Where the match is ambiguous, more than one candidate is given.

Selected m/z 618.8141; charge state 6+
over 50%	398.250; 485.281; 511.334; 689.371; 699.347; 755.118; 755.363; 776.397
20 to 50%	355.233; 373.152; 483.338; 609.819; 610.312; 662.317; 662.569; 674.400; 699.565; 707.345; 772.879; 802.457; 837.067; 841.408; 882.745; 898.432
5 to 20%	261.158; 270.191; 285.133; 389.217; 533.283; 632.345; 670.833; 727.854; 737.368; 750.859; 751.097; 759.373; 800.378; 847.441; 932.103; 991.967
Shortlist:
1. RLQLYQLFHYLNHWNHFGSGYRGSSLNIMR (confidence 90%)
PTMs: none
Monoisotopic mass: 3706.8480 Da
Precursor error: -1.9 ppm
Bonds covered: 13 of 29
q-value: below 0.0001
Protein match: Ketosamine-3-kinase (FN3KRP, Q9HA64)
Residues: 276-305
Order not shown by the fragments: R1-L2, L7-F8, Y10-W14, S19-L26, N27-R30
Peak labels: int LF = 261.158, b2 = 270.191, int FH = 285.133, int LQL = 355.233, int QLF = 389.217, b3 = 398.250, a4 = 483.338, b4 = 511.334, y4 = 533.283, y12-NH3(2+) = 662.317, y12(2+) = 670.833, b5 = 674.400, y13(2+) = 699.347, y14(2+) = 772.879, b6 = 802.457, y21(3+) = 837.067, y15(2+) = 841.408, y22(3+) = 882.745, y16(2+) = 898.432

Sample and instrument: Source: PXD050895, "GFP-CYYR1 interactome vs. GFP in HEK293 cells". Source species: Homo sapiens. The study asks which proteins interact with the previously uncharacterised protein CYYR1. HEK293 cells were transfected with GFP-CYYR1 or GFP alone, and lysates were purified on GFP-Trap resin and compared by label-free quantitative proteomics, with five biological replicates per condition. GFP-Trap pull-down from transfected HEK293 lysates, on-bead trypsin/LysC digestion, C18 StageTip desalting; nanoLC (50 cm C18, 91 min gradient) on Q Exactive HF-X, data-dependent top-20 HCD, label-free quantification. The sample: strain: HEK293; material: cell lysate; extract: GFP-Trap affinity pull-down. The proteins had been digested by trypsin. MS/MS on Q Exactive HF-X, fragmentation by HCD.